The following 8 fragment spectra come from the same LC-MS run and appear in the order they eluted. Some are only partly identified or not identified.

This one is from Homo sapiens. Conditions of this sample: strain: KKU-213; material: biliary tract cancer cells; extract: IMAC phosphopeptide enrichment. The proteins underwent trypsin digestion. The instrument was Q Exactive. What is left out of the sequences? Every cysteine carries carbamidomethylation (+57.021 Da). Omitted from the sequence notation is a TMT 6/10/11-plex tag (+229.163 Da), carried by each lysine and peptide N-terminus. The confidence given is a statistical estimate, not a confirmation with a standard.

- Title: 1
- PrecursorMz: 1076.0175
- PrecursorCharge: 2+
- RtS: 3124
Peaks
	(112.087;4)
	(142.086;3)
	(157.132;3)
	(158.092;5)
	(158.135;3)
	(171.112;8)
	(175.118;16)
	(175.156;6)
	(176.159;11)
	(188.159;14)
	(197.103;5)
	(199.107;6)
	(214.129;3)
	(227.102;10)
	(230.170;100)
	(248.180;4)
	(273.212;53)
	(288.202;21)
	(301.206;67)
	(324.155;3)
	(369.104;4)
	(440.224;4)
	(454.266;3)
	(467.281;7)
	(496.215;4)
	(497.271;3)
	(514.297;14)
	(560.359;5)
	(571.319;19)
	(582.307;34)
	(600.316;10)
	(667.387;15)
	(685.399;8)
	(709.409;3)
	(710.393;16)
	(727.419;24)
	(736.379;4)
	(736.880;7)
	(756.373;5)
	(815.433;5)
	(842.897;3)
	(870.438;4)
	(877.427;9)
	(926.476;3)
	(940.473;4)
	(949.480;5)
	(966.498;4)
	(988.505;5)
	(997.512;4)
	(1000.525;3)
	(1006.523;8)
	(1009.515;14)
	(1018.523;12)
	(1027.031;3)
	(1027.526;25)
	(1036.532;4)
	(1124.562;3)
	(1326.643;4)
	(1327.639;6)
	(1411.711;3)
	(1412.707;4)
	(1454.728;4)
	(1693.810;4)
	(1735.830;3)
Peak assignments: 230.170 = intact tag | 301.206 = b_1 | 273.212 = a_1 | 582.307 = b_4-98 | 1027.526 = b_9-98 | 727.419 = y_6 | 288.202 = y_2 | 175.118 = y_1 | 710.393 = y_6-17 | 514.297 = y_4 | 227.102 = internal-PE | 171.112 = internal-LG | 736.880 = y_14^2 isotope | 467.281 = b_3-98 | 199.107 = internal-TP | 1327.639 = b_12-98 isotope | 756.373 = b_6-98 | 158.092 = y_1-17 | 736.379 = y_14^2 | 1326.643 = b_12-98 | 112.087 = imm R-17 | 1454.728 = y_14-17 | 440.224 = internal-GRPE | 709.409 = y_6-18 | 1027.031 = p-98^2 | 926.476 = b_8-98 | 214.129 = internal-GR | 497.271 = y_4-17
Candidates:
* APS(+79.97)DSSLGTPSDGRPELR (probable, 85%)
* APSDSSLGT(+79.97)PSDGRPELR (unlikely, 10%)
Elemental formula: C83[13C]4H145N25[15N]O35P | Explained intensity: 67% | Backbone bonds with an ion: 6 of 17 | Source protein: Cdc42-interacting protein 4 (TRIP10, Q15642)

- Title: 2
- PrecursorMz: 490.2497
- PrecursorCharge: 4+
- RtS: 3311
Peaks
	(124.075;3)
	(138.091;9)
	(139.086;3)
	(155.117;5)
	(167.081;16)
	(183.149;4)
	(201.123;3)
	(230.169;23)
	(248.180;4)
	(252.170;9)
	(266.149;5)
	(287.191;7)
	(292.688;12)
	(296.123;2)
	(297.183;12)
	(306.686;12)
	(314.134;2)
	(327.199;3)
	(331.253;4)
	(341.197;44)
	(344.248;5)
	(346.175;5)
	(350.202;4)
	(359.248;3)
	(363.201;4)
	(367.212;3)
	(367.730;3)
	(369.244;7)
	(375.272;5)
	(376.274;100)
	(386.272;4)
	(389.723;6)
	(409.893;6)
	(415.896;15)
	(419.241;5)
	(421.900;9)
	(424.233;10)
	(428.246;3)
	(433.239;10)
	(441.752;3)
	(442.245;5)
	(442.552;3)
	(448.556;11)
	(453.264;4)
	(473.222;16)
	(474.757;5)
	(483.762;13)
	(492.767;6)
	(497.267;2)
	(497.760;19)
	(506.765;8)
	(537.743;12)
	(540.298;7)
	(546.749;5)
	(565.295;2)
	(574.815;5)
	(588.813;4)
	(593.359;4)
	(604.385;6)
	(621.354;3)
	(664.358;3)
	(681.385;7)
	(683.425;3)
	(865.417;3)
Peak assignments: 376.274 = y_1 | 341.197 = b_4-98^2 | 230.169 = intact tag | 497.760 = b_7-98^2 | 473.222 = b_6-18^2 | 306.686 = b_3^2 | 537.743 = b_7-18^2 | 433.239 = b_6-98^2 | 681.385 = b_4-98 | 389.723 = b_5-98^2 | 546.749 = b_7^2 | 386.272 = b_1 | 359.248 = y_1-17 | 296.123 = internal-PSE-18 | 314.134 = internal-PSE
Candidates:
* RPES(+79.97)PSEIS(+79.97)PIK (probable, 95%)
Elemental formula: C74[13C]8H140N18[15N]2O30P2 | Explained intensity: 49% | Backbone bonds with an ion: 4 of 11 | Source protein: Wings apart-like protein homolog (WAPL, Q7Z5K2)

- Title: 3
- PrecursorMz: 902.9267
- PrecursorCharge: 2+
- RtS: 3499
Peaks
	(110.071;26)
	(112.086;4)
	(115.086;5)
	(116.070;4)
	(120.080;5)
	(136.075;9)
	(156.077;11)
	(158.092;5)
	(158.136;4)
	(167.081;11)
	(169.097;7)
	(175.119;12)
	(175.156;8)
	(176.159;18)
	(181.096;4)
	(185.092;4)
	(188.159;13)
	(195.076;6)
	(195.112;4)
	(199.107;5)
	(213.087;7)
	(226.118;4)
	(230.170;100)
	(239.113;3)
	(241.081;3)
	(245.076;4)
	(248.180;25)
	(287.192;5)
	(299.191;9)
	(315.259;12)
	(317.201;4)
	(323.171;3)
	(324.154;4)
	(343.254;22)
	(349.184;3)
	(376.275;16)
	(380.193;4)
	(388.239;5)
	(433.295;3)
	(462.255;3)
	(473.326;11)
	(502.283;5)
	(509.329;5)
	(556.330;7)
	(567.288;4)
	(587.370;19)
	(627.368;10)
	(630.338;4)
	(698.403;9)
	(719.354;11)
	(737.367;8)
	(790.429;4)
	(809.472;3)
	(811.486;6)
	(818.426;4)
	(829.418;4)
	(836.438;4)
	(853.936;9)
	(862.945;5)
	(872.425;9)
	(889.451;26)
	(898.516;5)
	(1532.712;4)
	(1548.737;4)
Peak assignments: 230.170 = intact tag | 889.451 = y_8 | 175.119 = y_1 | 719.354 = b_4-98 | 872.425 = y_8-17 | 136.075 = imm Y | 853.936 = p-98^2 | 158.092 = y_1-17 | 120.080 = imm F | 567.288 = y_5 | 112.086 = imm R-17 | 818.426 = b_5-98 | 462.255 = b_2-98
Candidates:
* S(+79.97)YEQVPPQGFTSR (probable, 90%)
Elemental formula: C74[13C]4H119N19[15N]O27P | Explained intensity: 34% | Backbone bonds with an ion: 3 of 12 | Source protein: Tight junction protein 1 (TJP1, Q07157)

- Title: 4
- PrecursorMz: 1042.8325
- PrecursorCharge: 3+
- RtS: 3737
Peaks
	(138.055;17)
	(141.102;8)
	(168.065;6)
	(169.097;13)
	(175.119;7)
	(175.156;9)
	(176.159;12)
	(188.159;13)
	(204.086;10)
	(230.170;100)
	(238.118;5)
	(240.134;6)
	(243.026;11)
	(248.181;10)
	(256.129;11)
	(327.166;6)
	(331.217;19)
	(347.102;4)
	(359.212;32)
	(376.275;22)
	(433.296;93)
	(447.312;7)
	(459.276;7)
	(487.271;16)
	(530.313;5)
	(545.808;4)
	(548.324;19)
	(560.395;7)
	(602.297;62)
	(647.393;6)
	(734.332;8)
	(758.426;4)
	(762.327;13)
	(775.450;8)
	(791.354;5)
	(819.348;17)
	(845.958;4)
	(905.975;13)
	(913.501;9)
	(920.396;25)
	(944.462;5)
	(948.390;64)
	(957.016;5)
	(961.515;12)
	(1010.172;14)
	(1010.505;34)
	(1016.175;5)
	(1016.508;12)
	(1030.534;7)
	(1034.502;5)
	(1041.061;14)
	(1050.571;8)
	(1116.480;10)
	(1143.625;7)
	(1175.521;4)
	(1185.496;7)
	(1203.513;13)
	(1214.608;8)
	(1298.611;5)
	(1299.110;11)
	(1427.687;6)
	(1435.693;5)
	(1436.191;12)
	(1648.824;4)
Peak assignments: 230.170 = intact tag | 433.296 = y_2 | 948.390 = b_6 | 602.297 = b_3 | 1010.505 = p-98^3 isotope | 359.212 = b_1 | 920.396 = a_6 | 376.275 = y_1 | 331.217 = a_1 | 548.324 = y_3 | 819.348 = b_5 | 487.271 = b_2 | 1041.061 = y_19-98^2 | 1010.172 = p-98^3 | 762.327 = b_4 | 1203.513 = b_9 | 169.097 = internal-PA | 961.515 = y_7 | 256.129 = internal-PAS | 1299.110 = b_23-98^2 isotope | 1116.480 = b_8 | 913.501 = y_16-98^2 | 775.450 = y_5 | 734.332 = a_4 | 141.102 = internal-PA-28 | 459.276 = a_2 | 1030.534 = y_8-98 | 1143.625 = y_9-98 | 1185.496 = b_9-18 | 647.393 = y_4 | 327.166 = internal-ASPA | 240.134 = internal-PAA | 1034.502 = b_18-98^2 | 791.354 = a_5 | 238.118 = internal-PAS-18 | 1298.611 = b_23-98^2 | 530.313 = y_3-18 | 957.016 = y_17-98^2 | 758.426 = y_5-17 | 1175.521 = a_9 | 347.102 = internal-CGE
Candidates:
* EQDCGEPASPAASISRLS(+79.97)GEQVDGK (probable, 85%)
* EQDCGEPASPAASIS(+79.97)RLSGEQVDGK (unlikely, 5%)
* EQDCGEPASPAAS(+79.97)ISRLSGEQVDGK (unlikely, 5%)
Elemental formula: C120[13C]8H211N34[15N]2O50PS | Explained intensity: 79% | Backbone bonds with an ion: 14 of 24 | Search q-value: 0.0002 | Source protein: Frizzled-6 (FZD6, O60353)

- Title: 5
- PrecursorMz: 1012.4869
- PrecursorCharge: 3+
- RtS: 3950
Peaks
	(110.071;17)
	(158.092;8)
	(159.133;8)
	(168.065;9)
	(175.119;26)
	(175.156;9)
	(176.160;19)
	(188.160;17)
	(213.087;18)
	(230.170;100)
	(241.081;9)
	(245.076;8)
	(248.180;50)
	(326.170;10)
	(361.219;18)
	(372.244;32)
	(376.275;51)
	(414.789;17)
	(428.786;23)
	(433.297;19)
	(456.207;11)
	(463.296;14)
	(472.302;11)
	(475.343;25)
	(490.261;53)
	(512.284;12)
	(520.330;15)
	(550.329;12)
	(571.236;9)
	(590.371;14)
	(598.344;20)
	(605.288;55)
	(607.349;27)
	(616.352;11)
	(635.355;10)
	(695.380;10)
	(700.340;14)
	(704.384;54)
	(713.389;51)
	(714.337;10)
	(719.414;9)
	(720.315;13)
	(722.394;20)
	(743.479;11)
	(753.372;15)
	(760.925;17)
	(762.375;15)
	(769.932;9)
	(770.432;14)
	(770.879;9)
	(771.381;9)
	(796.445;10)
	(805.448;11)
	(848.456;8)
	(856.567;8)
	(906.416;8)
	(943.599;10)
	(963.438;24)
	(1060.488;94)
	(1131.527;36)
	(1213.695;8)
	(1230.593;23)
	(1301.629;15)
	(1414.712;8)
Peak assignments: 230.170 = intact tag | 1060.488 = y_10 | 605.288 = y_5 | 490.261 = y_4 | 1131.527 = y_11 | 372.244 = b_3-98^2 | 175.119 = y_1 | 963.438 = y_9 | 428.786 = b_4-98^2 | 1230.593 = y_12 | 361.219 = y_3 | 762.375 = b_10-98^2 | 1301.629 = y_13 | 720.315 = y_6 | 512.284 = b_5-18^2 | 472.302 = b_5-98^2 | 456.207 = internal-PGSVD | 743.479 = b_3-98 | 326.170 = internal-PDL | 943.599 = b_5-98 | 571.236 = internal-PGSVDD | 1414.712 = y_14 | 906.416 = y_8 | 856.567 = b_4-98 | 158.092 = y_1-17
Candidates:
* SKS(+79.97)ISSS(+79.97)NPDLAVAPGSVDDEVSR (unlikely, 30%)
* S(+79.97)KSISSS(+79.97)NPDLAVAPGSVDDEVSR (unlikely, 25%)
* SKS(+79.97)ISS(+79.97)SNPDLAVAPGSVDDEVSR (unlikely, 20%)
* S(+79.97)KSISS(+79.97)SNPDLAVAPGSVDDEVSR (unlikely, 20%)
Source protein: Dedicator of cytokinesis protein 6 (DOCK6, Q96HP0)

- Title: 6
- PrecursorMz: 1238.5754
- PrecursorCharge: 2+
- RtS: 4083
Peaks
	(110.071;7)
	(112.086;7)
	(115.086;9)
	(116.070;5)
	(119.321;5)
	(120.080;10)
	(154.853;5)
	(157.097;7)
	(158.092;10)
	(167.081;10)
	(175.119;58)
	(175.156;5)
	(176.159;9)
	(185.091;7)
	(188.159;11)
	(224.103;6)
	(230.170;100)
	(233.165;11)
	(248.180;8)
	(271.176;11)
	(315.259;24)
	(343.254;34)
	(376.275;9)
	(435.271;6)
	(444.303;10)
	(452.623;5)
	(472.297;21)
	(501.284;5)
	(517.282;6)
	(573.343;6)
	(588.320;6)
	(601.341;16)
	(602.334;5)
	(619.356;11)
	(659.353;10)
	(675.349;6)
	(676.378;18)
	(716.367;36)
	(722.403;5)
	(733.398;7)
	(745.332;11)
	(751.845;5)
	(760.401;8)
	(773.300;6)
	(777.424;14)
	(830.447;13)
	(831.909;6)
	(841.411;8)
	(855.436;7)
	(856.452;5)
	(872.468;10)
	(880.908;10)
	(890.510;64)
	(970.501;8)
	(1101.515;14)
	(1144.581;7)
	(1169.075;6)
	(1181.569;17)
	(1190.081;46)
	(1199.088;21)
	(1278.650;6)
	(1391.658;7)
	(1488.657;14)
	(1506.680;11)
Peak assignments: 230.170 = intact tag | 890.510 = y_8 | 175.119 = y_1 | 716.367 = b_4 | 343.254 = b_1 | 315.259 = a_1 | 472.297 = b_2 | 676.378 = y_6 | 601.341 = b_3 | 777.424 = y_7 | 1101.515 = b_7-98 | 1488.657 = b_11-98 | 271.176 = y_2-17 | 619.356 = y_5 | 158.092 = y_1-17 | 444.303 = a_2 | 167.081 = internal-PS-18 | 659.353 = y_6-17 | 872.468 = b_5 | 120.080 = imm F | 760.401 = y_7-17 | 112.086 = imm R-17 | 157.097 = internal-PS-28 | 855.436 = b_5-17 | 185.091 = internal-PS | 831.909 = y_15-98^2 | 573.343 = a_3 | 435.271 = y_3 | 602.334 = y_5-17
Candidates:
* IEEDRCS(+79.97)NSADITGPSFIR (possible, 55%)
* IEEDRCSNS(+79.97)ADITGPSFIR (possible, 40%)
Source protein: Rho GTPase-activating protein 29 (ARHGAP29, Q52LW3)

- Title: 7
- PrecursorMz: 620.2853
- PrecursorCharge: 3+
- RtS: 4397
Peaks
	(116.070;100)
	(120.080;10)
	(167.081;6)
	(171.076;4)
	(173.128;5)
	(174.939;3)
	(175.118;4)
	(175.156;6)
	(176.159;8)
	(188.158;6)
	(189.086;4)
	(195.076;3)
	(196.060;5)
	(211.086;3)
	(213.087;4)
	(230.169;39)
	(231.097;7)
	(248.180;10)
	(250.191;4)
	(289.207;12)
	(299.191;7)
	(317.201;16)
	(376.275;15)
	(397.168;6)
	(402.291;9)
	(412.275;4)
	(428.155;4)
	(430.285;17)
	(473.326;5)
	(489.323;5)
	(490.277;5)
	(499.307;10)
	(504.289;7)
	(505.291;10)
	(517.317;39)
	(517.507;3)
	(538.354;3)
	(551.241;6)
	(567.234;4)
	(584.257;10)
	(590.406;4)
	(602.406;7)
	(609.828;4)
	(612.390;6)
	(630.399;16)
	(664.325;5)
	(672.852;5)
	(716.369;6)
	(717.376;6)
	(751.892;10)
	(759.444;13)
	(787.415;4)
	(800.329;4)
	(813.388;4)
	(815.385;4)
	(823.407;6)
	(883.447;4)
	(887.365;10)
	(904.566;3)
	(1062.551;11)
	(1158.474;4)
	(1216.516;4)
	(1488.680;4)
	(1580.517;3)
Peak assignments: 116.070 = y_1 | 517.317 = b_3 | 230.169 = intact tag | 430.285 = b_2 | 317.201 = b_1 | 630.399 = b_4 | 759.444 = b_5 | 289.207 = a_1 | 1062.551 = b_8 | 499.307 = b_3-18 | 402.291 = a_2 | 602.406 = a_4 | 231.097 = y_2 | 823.407 = b_13-98^2 | 612.390 = b_4-18 | 489.323 = a_3 | 672.852 = b_11-98^2 | 412.275 = b_2-18 | 189.086 = internal-ST | 213.087 = y_2-18 | 609.828 = b_9^2 | 171.076 = internal-ST-18
Candidates:
* SLSLESTDRGS(+79.97)WDP (probable, 95%)
Elemental formula: C73[13C]4H121N19[15N]O31P | Explained intensity: 58% | Backbone bonds with an ion: 9 of 13 | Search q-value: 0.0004 | Source protein: Serine/threonine-protein kinase MRCK alpha (CDC42BPA, Q5VT25)

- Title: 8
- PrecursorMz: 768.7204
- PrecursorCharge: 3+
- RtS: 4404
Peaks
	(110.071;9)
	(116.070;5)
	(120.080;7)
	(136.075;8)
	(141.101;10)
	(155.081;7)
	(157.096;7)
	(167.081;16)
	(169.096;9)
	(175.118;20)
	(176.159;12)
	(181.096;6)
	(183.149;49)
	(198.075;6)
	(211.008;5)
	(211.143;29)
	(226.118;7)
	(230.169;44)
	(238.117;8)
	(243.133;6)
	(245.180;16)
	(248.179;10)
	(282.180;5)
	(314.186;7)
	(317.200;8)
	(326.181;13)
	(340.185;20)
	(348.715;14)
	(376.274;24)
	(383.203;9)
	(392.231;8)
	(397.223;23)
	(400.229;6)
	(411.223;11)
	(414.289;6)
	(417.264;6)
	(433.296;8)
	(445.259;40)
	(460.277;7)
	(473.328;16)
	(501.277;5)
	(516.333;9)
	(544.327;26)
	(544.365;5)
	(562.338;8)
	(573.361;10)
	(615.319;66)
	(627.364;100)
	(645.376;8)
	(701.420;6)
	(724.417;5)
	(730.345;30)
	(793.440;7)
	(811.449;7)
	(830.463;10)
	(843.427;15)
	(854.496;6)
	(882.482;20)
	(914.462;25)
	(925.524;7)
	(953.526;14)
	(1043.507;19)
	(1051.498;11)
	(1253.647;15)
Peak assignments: 627.364 = b_4-98 | 615.319 = y_7 | 183.149 = internal-PL-28 | 230.169 = intact tag | 445.259 = b_2 | 730.345 = y_8 | 211.143 = internal-PL | 544.327 = b_3 | 914.462 = y_10 | 340.185 = internal-PLE | 882.482 = b_7-98 | 175.118 = y_1 | 1043.507 = y_11 | 1253.647 = y_13 | 843.427 = y_9 | 953.526 = b_8-98 | 326.181 = y_3-17 | 1051.498 = b_8 | 411.223 = internal-APLE | 141.101 = internal-AP-28 | 383.203 = y_4-17 | 516.333 = a_3 | 169.096 = internal-AP | 317.200 = b_1 | 226.118 = internal-GPA | 811.449 = b_6-98 | 155.081 = internal-GP | 417.264 = a_2 | 400.229 = y_4 | 243.133 = internal-LE | 282.180 = internal-APL | 501.277 = y_5 | 724.417 = b_5-98
Candidates:
* SQVT(+79.97)PSAAPLEALDGGTGPAR (likely, 65%)
* SQVTPS(+79.97)AAPLEALDGGTGPAR (unlikely, 35%)
Source protein: Low-density lipoprotein receptor-related protein 10 (LRP10, Q7Z4F1)